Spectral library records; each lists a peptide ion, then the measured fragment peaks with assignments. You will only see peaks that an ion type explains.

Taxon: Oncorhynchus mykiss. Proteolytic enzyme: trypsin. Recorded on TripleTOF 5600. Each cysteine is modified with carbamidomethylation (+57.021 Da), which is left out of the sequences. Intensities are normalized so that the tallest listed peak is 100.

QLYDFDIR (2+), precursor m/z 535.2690
214.156 [20] = a2
224.141 [14] = b2-H2O
242.146 [6] = b2
279.100 [20] = int. YD
288.201 [100] = y2
378.128 [6] = int. DFD
403.236 [14] = y3
502.228 [6] = b4-H2O
526.258 [32] = precursor-H2O++
550.302 [40] = y4
665.326 [60] = y5
764.338 [18] = b6-H2O
828.390 [96] = y6
941.480 [16] = y7
Estimated probability: 0.99

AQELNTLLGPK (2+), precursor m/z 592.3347
200.105 [14] = b2
216.100 [2] = int. NT
244.171 [3] = y2
301.192 [18] = y3
312.122 [8] = b3-NH3
329.147 [18] = b3
329.186 [6] = int. LNT
414.269 [8] = y4
547.827 [7] = y10-H2O++
742.446 [24] = y7
855.539 [42] = y8
966.562 [6] = y9-H2O
967.547 [4] = y9-NH3
984.581 [100] = y9
Estimated probability: 0.99

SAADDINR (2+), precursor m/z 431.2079
289.156 [5] = y2
402.247 [10] = y3
517.272 [28] = y4
632.295 [32] = y5
703.340 [100] = y6
757.352 [3] = y7-NH3
Estimated probability: 0.99